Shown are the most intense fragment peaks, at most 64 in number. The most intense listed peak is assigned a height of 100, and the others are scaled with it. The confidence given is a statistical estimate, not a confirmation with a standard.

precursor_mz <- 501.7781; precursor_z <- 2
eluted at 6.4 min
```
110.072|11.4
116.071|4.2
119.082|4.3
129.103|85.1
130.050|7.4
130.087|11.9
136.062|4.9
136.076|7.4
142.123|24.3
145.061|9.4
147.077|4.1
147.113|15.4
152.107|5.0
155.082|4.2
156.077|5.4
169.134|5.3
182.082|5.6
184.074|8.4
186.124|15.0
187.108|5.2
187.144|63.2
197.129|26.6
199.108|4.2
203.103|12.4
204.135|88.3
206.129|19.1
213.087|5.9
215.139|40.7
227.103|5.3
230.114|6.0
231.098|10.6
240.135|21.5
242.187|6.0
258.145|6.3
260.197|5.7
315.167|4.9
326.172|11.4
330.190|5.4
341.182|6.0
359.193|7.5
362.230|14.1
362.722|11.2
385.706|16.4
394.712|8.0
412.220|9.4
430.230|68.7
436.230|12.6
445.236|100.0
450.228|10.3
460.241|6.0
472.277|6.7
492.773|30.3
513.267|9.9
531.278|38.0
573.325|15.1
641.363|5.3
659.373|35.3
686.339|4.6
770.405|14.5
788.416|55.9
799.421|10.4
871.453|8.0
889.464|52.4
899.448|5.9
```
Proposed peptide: ITEKTPEGK [almost certain, 99%]
Elemental formula: C43H75N11O16
Precursor error: +2.3 ppm
Intensity explained: 83%
Cleavages seen: 7 of 8
From protein: Perilipin-3 (Plin3, Q9DBG5)
Taxon: Mus musculus
Observed mass: 1001.542 Da
Annotation:
147.113,y1
204.135,y2
430.230,y4
531.278,y5
659.373,y6
330.190,y6 2+
788.416,y7
394.712,y7 2+
889.464,y8
445.236,y8 2+
215.139,b2
472.277,b4
573.325,b5
799.421,b7
129.103,y1-H2O
130.087,y1-NH3
186.124,y2-H2O
187.108,y2-NH3
315.167,y3-H2O
412.220,y4-H2O
513.267,y5-H2O
641.363,y6-H2O
770.405,y7-H2O
385.706,y7-H2O 2+
871.453,y8-H2O
436.230,y8-H2O 2+
197.129,b2-H2O
326.172,b3-H2O
187.144,a2
492.773,p-H2O 2+
199.108,int(TP)
203.103,int(TE-CO)
213.087,int(TE-H2O)
227.103,int(PE)
231.098,int(TE)
240.135,int(EK-H2O)
258.145,int(EK)
341.182,int(TEK-H2O)
359.193,int(TEK)
460.241,int(TEKT)

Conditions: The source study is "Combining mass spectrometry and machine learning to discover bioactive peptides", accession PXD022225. The sample material stems from Mus musculus. No enzymatic digestion preceded the measurement of these peptides. These are HCD spectra.